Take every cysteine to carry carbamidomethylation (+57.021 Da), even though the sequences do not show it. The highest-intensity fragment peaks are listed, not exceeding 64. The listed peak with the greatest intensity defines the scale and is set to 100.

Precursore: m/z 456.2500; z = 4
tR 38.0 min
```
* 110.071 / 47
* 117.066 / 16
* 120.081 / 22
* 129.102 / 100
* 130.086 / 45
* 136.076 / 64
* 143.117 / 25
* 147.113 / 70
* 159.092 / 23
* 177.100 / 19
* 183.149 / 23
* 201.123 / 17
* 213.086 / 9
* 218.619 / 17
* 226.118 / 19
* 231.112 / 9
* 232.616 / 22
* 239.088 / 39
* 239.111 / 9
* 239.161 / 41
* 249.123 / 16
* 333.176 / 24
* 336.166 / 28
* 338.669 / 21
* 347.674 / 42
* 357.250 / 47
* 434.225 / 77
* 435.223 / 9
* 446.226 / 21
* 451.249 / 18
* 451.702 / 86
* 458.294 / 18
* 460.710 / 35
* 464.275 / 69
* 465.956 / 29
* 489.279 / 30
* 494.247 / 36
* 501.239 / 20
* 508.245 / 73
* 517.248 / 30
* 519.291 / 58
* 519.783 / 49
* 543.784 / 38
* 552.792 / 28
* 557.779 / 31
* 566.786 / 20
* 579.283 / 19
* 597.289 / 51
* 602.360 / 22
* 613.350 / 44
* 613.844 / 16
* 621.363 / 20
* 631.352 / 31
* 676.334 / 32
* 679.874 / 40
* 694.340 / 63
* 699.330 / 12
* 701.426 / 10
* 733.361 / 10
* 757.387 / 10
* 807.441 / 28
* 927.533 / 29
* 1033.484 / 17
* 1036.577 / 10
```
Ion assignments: y(1) at 147.113, y(3) at 357.250, y(4) at 458.294, y(5) at 621.363, y(6) at 807.441, y(8) at 1036.577, y(10)^2+ at 631.352, y(11)^2+ at 679.874, b(3) at 336.166, b(4)^2+ at 232.616, b(12)^2+ at 733.361, y(1)-H2O at 129.102, y(1)-NH3 at 130.086, b(8)-H2O^2+ at 435.223, imm. H at 110.071, imm. Y at 136.076, imm. W at 159.092
Best hit: PTHQPPQTKWYTPIK
Match probability: 90%
Modified residues: none
Formula: C86H128N22O22
Calculated monoisotopic mass: 1820.9574 Da
Mass error: +7.4 ppm
Bond coverage: 9 of 14
Source protein: Anthrax toxin receptor 2 (ANTXR2, P58335)
Measured neutral mass: 1820.971 Da

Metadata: Source organism: Homo sapiens. Digestion: trypsin. Peptide fragmentation: HCD.